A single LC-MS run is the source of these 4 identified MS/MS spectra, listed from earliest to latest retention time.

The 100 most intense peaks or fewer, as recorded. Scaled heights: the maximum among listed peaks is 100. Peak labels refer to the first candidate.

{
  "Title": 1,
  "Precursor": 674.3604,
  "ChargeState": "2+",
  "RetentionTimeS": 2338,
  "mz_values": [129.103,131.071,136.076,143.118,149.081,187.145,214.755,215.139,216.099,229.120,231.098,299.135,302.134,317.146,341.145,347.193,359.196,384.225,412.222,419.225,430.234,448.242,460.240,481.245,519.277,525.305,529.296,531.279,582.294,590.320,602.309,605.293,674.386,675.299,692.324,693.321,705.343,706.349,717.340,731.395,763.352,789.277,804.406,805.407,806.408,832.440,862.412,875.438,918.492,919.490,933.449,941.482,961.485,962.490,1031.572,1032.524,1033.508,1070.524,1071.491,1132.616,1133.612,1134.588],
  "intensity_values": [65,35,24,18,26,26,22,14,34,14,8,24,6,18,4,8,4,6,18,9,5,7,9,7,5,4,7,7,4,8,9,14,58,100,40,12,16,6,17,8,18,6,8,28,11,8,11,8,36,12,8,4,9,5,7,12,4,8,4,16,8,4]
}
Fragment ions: y5 at 419.225 | y7 +GE at 605.293 | y8 +S at 692.324 | y9 +I at 805.407 | y10 +L at 918.492 | y11 +I at 1031.572 | y12 +T at 1132.616 | b2 +SQ at 216.099 | b3 +T at 317.146 | b4 +I at 430.234 | y1-H2O at 129.103 | b3-H2O at 299.135 | b4-H2O at 412.222 | b5-H2O at 525.305 | y8 isotope at 693.321 | y9 isotope at 806.408 | y10 isotope at 919.490 | y12 isotope at 1133.612
Peptide: SQTILISGESGAGK (0.99)
Error: +1.5 ppm

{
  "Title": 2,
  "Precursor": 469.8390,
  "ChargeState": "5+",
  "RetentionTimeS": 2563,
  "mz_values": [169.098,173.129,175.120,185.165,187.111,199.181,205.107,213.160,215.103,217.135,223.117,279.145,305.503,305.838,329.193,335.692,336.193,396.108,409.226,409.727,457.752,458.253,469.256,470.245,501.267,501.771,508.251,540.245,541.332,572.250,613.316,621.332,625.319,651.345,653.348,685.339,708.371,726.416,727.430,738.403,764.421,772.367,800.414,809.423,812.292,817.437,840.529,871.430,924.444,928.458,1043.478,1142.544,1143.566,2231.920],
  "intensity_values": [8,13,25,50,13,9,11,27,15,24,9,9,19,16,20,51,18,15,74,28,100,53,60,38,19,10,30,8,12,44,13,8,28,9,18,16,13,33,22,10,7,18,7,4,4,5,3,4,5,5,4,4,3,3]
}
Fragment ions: y1 +R at 175.120 | y3 +PG at 329.193 | y7²⁺ at 335.692 | y8 +F at 817.437 | y8²⁺ at 409.226 | y9²⁺ +P at 457.752 | y9³⁺ at 305.503 | y10²⁺ +S at 501.267 | b2 +VD at 215.103 | b7 at 809.423 | b8 +D at 924.444 | b10 +FA at 1142.544 | y7-NH3 at 653.348 | y8-NH3 at 800.414 | a2 at 187.111 | y9³⁺ isotope at 305.838 | y7²⁺ isotope at 336.193 | y8²⁺ isotope at 409.727 | y9²⁺ isotope at 458.253 | y10²⁺ isotope at 501.771
Peptide: VDSEKHIDFATTSPFGGARPGR (0.90)
Error: +1.1 ppm

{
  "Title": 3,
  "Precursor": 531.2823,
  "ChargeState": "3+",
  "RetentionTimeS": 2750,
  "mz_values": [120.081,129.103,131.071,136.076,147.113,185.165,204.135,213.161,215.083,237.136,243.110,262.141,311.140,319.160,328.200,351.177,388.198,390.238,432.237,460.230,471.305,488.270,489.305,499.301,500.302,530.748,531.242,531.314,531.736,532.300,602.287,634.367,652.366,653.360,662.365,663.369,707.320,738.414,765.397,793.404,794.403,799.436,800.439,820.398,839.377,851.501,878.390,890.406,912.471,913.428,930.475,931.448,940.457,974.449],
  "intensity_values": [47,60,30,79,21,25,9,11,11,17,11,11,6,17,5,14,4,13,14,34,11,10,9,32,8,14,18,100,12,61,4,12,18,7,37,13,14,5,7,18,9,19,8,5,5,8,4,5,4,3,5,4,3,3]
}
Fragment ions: y1 +K at 147.113 | y2 +D at 262.141 | y3 +K at 390.238 | y4 +V at 489.305 | y5 +Y at 652.366 | y6 +F at 799.436 | y7 +M at 930.475 | b5 at 499.301 | b6 +Y at 662.365 | b7 +M at 793.404 | y1-H2O at 129.103 | y5-H2O at 634.367 | y7-H2O at 912.471 | b7-H2O²⁺ at 388.198 | a5 at 471.305 | int(FY) at 311.140 | Imm-F at 120.081 | Imm-Y at 136.076 | b5 isotope at 500.302 | b6 isotope at 663.369 | b7 isotope at 794.403 | y6 isotope at 800.439
Peptide: RALSAYMFYVKDK (0.99)
Error: +1.4 ppm

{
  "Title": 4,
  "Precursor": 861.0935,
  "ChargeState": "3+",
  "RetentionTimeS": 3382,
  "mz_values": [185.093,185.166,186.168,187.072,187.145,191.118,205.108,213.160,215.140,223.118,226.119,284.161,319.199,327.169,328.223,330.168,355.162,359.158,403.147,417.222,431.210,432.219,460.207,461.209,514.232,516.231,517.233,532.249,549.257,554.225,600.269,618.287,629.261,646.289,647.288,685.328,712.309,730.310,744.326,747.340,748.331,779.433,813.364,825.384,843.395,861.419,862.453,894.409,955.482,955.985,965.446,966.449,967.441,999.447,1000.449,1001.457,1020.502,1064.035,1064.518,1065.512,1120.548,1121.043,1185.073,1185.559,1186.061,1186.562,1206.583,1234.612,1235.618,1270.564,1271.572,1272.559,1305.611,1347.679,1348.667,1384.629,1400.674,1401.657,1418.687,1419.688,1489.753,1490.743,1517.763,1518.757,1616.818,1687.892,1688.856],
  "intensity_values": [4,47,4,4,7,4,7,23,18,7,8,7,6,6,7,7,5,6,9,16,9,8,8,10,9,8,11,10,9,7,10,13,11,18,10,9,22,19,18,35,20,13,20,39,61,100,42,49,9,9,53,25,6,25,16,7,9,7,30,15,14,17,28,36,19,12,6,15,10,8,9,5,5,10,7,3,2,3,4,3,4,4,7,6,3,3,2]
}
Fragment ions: y3 +NQR at 417.222 | y4 +D at 532.249 | y5 +N at 646.289 | y6 +T at 747.340 | y7 +F at 894.409 | y8 +A at 965.446 | y9 +V at 1064.518 | y12 +PSV at 1347.679 | y17²⁺ at 955.482 | y20²⁺ +NSE at 1120.548 | y21²⁺ +E at 1185.073 | b2 +VI at 213.160 | b11 at 1234.612 | b13 +PS at 1418.687 | b14 +V at 1517.763 | b15 +V at 1616.818 | y4-H2O at 514.232 | y5-NH3 at 629.261 | y6-NH3 at 730.310 | y15-NH3 at 1688.856 | b7-NH3 at 712.309 | b13-H2O at 1400.674 | b13-NH3 at 1401.657 | a2 at 185.166 | int(PS) at 185.093 | int(EG) at 187.072 | int(PSV) at 284.161 | a2 isotope at 186.168 | y5 isotope at 647.288 | y17²⁺ isotope at 955.985 | y8 isotope at 966.449 | y9 isotope at 1065.512 | y20²⁺ isotope at 1121.043 | b11 isotope at 1235.618 | b13 isotope at 1419.688 | b14 isotope at 1518.757
Peptide: VIENSEGFRTTPSVVAFTNDNQR (0.99)
Error: +0.7 ppm

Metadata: Sample: Plasmodium falciparum 3D7. Proteins were digested with trypsin. Fragmentation: HCD; instrument: Q Exactive HF-X.